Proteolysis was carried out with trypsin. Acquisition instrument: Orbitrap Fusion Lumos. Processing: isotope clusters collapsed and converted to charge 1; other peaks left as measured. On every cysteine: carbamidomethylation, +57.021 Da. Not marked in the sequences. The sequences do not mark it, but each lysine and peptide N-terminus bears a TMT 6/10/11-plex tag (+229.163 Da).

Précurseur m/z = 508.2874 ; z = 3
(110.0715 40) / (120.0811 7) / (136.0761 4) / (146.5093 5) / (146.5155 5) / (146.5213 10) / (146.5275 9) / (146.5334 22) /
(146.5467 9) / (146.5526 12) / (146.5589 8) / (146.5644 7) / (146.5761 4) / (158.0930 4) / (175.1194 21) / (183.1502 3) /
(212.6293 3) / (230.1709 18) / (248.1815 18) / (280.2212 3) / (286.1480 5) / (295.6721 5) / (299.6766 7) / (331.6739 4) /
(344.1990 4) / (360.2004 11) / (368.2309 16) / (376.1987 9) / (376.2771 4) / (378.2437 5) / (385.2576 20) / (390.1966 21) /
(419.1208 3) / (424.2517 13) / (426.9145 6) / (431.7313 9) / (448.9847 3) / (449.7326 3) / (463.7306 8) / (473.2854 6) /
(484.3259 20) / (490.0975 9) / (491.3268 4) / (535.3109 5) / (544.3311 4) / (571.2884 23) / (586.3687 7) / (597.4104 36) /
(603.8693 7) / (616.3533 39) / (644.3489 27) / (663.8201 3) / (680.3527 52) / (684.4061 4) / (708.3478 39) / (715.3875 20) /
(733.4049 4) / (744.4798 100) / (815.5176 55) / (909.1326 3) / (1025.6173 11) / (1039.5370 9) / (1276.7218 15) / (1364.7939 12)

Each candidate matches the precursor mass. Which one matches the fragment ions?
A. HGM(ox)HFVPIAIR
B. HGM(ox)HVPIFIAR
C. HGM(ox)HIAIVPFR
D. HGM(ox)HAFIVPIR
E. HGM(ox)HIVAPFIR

Choose D, HGM(ox)HAFIVPIR.

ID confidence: almost certain
Labelled peaks: 744.4798: y(6)+, 815.5176: y(7)+, 680.3527: a(4)+, 110.0715: Imm-H, 708.3478: b(4)+, 597.4104: y(5)+, 644.3489: b(4)-CH4SO+, 571.2884: b(3)+, 175.1194: y(1)+, 390.1966: b(5)++, 715.3875: b(5)-CH4SO+, 385.2576: y(3)+, 484.3259: y(4)+, 230.1709: tag ion, 368.2309: y(3)-NH3+, 424.2517: b(2)+, 1039.5370: b(7)+, 463.7306: b(6)++, 120.0811: Imm-F, 286.1480: b(3)++, 158.0930: y(1)-NH3+, 212.6293: b(2)++